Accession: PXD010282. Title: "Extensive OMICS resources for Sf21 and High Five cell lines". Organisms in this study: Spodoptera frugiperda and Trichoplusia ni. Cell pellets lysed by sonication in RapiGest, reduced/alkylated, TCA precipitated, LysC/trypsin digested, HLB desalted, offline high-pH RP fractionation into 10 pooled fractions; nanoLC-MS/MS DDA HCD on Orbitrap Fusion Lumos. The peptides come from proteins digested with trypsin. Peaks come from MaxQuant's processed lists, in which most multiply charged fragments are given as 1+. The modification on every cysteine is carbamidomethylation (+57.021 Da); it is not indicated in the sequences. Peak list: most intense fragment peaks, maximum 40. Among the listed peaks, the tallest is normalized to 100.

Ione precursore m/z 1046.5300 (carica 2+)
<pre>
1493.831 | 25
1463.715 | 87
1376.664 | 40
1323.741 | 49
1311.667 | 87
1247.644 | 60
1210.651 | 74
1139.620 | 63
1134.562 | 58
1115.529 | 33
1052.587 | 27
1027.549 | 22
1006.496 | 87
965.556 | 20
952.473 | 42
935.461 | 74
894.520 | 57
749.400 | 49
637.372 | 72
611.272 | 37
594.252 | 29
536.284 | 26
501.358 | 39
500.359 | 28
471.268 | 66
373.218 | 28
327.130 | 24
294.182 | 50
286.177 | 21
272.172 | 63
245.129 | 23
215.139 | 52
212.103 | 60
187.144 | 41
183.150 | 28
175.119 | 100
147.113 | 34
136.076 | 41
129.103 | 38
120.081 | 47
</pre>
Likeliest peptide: TLAETLSELQAGEGGVYTPR
Probability correct: 0.99
Not ruled out: n/a
Chemical formula: C90H146N24O33 | Error: -1.4 ppm | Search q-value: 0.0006 | Precursor neutral mass: 2091.045 Da
Peak annotations: imm(Y) at 136.076 | y1 at 175.119 | a2 at 187.144 | b2 at 215.139 | y2 at 272.172 | b3 at 286.177 | y3 at 373.218 | y4 at 536.284 | y7 at 749.400 | y9 at 935.461 | y10 at 1006.496 | y11 at 1134.562 | y12 at 1247.644 | y14 at 1463.715